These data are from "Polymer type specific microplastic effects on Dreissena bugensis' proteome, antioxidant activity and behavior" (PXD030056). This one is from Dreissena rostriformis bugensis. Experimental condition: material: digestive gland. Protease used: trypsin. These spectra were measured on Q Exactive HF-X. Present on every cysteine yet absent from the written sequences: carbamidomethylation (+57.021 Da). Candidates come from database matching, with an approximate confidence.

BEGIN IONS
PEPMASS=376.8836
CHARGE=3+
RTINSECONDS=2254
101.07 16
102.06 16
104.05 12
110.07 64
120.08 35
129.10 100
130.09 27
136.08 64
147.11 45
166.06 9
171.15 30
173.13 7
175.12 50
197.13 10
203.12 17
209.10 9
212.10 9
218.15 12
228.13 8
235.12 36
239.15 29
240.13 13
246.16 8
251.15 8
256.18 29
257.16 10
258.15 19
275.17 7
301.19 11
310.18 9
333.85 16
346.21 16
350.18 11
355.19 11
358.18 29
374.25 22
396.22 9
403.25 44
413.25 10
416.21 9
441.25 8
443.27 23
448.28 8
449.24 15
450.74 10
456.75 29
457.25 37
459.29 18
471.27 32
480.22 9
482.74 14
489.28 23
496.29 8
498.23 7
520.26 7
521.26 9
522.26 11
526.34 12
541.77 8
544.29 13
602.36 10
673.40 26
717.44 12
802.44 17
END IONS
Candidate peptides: {"VVQEALDKAR": "99%"}
Modified residues: none
Chemical formula: C48H85N15O16
Theoretical neutral mass: 1127.6299 Da
Cleavages seen: 7 of 9
Protein match: Uncharacterized protein (DPMN_093692, A0A9D4L3S0)
Location: 588-597
Neutral mass: 1127.629 Da
Stretches of unproven order: V1-Q3
Identified fragments: 101.07 [imm(Q)], 102.06 [imm(E)], 171.15 [a2], 175.12 [y1], 246.16 [y2], 310.18 [b3-NH3], 374.25 [y3], 456.75 [y8-H2O++], 457.25 [y8-NH3++], 471.27 [y4-H2O], 489.28 [y4], 602.36 [y5], 673.40 [y6], 802.44 [y7]